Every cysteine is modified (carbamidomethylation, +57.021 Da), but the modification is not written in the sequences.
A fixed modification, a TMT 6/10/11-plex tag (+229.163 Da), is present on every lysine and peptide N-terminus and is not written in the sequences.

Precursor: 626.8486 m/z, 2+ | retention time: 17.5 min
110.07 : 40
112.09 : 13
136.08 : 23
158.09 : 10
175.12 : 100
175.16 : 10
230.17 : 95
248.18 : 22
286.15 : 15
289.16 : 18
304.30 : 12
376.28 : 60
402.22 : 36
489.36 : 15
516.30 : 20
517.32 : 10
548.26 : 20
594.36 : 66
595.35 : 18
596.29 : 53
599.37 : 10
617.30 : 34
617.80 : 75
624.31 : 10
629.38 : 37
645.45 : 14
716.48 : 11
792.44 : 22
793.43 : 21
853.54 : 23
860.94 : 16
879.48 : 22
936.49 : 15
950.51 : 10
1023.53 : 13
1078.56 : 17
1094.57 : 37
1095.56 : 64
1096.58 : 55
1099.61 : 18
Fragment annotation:
y1: 175.12
y5: 624.31
y8: 936.49
b4: 629.38
b5: 792.44
b6: 879.48
b7: 950.51
y1-NH3: 158.09
y2-NH3: 286.15
Imm-R-NH3: 112.09
Imm-Y: 136.08
tag ion: 230.17
Sequence: SQALYSAQR [99%]
Chemical formula: C51[13C]4H90N15[15N]O17; Mass error: +4.2 ppm; Matched intensity: 32%; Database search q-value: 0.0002; Source protein: Bridge-like lipid transfer protein family member 1 (Bltp1, F1LVK0); Location: 2857-2865; Organism: Rattus norvegicus

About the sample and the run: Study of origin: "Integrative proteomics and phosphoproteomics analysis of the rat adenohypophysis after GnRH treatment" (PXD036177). Source species: Rattus norvegicus. The digesting enzyme was trypsin. Mass spectrometer Q Exactive HF, fragmentation HCD.